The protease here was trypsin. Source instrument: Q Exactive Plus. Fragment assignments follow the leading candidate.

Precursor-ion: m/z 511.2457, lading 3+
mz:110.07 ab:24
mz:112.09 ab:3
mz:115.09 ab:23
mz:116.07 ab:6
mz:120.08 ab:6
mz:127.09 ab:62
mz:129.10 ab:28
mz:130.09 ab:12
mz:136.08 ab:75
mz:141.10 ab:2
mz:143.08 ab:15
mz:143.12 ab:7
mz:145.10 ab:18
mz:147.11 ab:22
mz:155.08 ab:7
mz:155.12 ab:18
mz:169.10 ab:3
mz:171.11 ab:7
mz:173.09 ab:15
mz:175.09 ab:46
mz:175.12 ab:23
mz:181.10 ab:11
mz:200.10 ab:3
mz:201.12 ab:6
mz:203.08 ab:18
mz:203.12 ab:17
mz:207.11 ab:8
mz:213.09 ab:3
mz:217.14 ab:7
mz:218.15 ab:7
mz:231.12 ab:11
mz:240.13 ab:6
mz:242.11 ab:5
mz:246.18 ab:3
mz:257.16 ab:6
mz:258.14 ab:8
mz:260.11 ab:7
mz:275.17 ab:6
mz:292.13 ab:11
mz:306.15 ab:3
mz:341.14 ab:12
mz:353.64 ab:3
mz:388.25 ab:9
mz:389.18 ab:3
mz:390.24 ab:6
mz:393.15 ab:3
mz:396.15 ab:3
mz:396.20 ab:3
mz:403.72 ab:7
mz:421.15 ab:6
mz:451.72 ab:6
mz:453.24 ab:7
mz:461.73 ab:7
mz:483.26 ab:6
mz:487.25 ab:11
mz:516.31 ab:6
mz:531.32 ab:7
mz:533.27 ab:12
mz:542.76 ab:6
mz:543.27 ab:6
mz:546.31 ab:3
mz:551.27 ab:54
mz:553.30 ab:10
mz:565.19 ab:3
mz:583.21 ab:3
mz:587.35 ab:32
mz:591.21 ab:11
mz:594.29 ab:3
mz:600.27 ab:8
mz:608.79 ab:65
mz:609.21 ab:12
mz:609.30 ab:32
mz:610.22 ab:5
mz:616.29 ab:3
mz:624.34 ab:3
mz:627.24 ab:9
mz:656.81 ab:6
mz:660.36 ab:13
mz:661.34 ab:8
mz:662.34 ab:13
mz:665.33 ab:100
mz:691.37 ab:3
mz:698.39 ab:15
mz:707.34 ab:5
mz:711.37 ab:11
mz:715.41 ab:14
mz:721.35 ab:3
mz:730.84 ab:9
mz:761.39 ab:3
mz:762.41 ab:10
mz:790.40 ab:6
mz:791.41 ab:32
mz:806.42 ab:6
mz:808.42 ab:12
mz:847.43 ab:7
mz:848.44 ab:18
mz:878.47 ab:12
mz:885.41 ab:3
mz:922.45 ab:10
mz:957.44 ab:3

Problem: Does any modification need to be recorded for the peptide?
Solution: No, none.

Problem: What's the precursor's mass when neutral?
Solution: The expression (m/z − 1.00728) × 3 evaluates to 1530.715 Da.

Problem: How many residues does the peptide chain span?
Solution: The peptide is 13 residues long.

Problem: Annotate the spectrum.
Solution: y1 175.12, y7++ 451.72, y8++ 487.25, y9++ 551.27, y10++ 608.79, y11++ 665.33, y12++ 730.84, b2 203.08, y7-NH3 885.41, y9-NH3++ 542.76, y10-NH3++ 600.27, y11-NH3++ 656.81, a2 175.09, Imm-R-NH3 112.09

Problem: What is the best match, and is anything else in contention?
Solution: AMIDQANREEQAR, near certain

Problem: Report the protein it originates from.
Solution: RAP domain-containing protein (TGGT1_237010, S7UQL1), residues 519 to 531.